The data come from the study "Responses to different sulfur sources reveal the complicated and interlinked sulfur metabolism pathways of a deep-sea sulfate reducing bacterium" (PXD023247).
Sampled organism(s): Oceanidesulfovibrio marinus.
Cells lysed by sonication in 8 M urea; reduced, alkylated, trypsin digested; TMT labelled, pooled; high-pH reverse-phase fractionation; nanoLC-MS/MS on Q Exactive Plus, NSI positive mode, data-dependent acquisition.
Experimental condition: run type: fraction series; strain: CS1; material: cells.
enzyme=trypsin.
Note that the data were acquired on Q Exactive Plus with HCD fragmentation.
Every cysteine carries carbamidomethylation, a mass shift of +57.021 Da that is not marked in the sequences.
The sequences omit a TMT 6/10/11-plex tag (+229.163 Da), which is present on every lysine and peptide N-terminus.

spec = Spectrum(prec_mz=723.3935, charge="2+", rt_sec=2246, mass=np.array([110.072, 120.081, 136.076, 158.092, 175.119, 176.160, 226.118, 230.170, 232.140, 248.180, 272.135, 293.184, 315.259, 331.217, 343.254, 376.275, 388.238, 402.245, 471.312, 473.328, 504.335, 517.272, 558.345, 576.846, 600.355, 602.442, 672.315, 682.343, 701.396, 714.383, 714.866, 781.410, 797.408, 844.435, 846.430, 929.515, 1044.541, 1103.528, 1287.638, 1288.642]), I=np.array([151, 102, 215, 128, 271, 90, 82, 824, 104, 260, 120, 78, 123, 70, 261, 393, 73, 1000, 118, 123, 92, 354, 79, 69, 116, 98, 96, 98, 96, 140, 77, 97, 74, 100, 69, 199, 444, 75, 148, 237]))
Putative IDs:
- LQETLDDLGGR | 99%
Mods: only the fixed ones | Chemical formula: C58[13C]4H105N16[15N]O22 | Monoisotopic mass: 1444.7725 Da | Precursor mass error: -0.0 ppm | Matched intensity: 61% | Bond coverage: 8 of 10 | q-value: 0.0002 | Stretches of unproven order: L5-D6, L8-G9
Ions assigned: y1-NH3 = 158.092; y1 = 175.119; tag ion = 230.170; y2 = 232.140; y3-NH3 = 272.135; a1 = 315.259; b1 = 343.254; y4 = 402.245; b2 = 471.312; y5 = 517.272; b3 = 600.355; b4 = 701.396; precursor-H2O++ = 714.383; y8 = 846.430; b6 = 929.515; b7 = 1044.541; y10 = 1103.528